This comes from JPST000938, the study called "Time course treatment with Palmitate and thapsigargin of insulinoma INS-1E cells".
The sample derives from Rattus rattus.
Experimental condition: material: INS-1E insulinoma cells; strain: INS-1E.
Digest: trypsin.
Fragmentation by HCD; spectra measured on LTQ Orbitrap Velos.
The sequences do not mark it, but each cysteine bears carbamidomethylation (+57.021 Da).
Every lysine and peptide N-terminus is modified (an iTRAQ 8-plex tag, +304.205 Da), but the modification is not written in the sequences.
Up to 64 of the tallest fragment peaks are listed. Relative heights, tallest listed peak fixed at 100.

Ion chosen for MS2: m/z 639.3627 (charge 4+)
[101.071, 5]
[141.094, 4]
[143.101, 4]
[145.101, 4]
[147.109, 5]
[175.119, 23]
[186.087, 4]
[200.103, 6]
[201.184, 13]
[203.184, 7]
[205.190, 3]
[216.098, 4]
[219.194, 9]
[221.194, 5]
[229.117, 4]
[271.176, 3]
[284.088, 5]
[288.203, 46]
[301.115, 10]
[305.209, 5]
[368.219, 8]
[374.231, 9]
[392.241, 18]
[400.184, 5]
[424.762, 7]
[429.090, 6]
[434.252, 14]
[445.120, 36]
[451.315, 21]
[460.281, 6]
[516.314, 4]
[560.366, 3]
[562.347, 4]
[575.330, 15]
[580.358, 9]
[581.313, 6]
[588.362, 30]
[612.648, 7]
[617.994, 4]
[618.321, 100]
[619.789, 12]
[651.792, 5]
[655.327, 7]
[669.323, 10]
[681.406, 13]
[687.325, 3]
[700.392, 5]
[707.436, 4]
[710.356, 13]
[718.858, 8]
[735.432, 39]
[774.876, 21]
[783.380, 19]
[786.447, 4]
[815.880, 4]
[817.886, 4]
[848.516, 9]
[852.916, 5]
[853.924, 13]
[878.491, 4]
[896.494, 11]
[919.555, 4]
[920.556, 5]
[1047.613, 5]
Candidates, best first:
  SPVFIAQVGQDLVSQTEK (99%)
PTMs: only the fixed ones
Molecular formula: C100[13C]14H188N28[15N]2O35
Monoisotopic mass: 2553.4264 Da
Mass error: -1.8 ppm
Explained intensity: 29%
Residues the ladder does not order: P2-V3, V8-V13, S14-Q15
Interpreted peaks:
| m/z | ion |
|---|---|
| 101.07 | Imm-Q |
| 301.12 | internal GQD |
| 305.21 | cleaved tag |
| 392.24 | b_1 |
| 400.18 | internal VGQD |
| 451.32 | y_1 |
| 560.37 | a_3 |
| 562.35 | y_2-H2O |
| 580.36 | y_2 |
| 588.36 | b_3 |
| 681.41 | y_3 |
| 707.44 | a_4 |
| 735.43 | b_4 |
| 848.52 | b_5 |
| 878.49 | y_5-H2O |
| 896.49 | y_5 |
| 919.56 | b_6 |
| 920.56 | b_6 M+1 |
| 1047.61 | b_7 |